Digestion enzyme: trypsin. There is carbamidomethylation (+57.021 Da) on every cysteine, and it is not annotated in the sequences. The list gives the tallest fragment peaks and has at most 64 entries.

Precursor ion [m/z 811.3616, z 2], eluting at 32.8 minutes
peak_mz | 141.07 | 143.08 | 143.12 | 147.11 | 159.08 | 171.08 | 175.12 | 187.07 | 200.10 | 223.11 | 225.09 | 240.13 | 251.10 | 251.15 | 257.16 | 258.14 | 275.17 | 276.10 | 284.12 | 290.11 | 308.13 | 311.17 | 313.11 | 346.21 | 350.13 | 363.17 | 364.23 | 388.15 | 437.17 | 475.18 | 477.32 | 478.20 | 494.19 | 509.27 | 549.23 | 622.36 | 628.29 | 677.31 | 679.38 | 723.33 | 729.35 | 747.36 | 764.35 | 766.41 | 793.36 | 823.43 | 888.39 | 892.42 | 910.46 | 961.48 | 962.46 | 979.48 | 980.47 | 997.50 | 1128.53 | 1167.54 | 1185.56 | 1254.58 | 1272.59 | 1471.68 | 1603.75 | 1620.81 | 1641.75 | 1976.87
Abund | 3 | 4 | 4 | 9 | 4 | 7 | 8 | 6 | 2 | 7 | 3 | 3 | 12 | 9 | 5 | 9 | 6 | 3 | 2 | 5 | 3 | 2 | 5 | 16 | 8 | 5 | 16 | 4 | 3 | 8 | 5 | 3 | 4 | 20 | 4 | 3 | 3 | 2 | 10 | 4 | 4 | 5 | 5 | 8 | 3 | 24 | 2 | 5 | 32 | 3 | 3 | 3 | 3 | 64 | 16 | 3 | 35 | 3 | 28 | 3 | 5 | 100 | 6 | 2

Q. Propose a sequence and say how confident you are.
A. ADYSGMSSGSGLYAQK
Probability correct: 0.99
Also possible: none found

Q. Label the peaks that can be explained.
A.
147.11 → y(1)
275.17 → y(2)
346.21 → y(3)
509.27 → y(4)
622.36 → y(5)
679.38 → y(6)
766.41 → y(7)
823.43 → y(8)
910.46 → y(9)
997.50 → y(10)
1128.53 → y(11)
1185.56 → y(12)
1272.59 → y(13)
187.07 → b(2)
350.13 → b(3)
437.17 → b(4)
494.19 → b(5)
257.16 → y(2)-H2O
258.14 → y(2)-NH3
979.48 → y(10)-H2O
980.47 → y(10)-NH3
1167.54 → y(12)-H2O
1254.58 → y(13)-H2O
159.08 → a(2)
200.10 → internal AQ
223.11 → internal YS-CO
251.10 → internal YS
276.10 → internal SGM
290.11 → internal YSG-H2O
308.13 → internal YSG

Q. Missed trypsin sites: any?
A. Missed cleavages: none.

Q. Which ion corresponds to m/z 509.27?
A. m/z 509.27 is due to y(4), that is, the last 4 residues (YAQK), charge 1+.

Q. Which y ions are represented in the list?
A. y1, y2, y3, y4, y5, y6, y7, y8, y9, y10, y11, y12 and y13.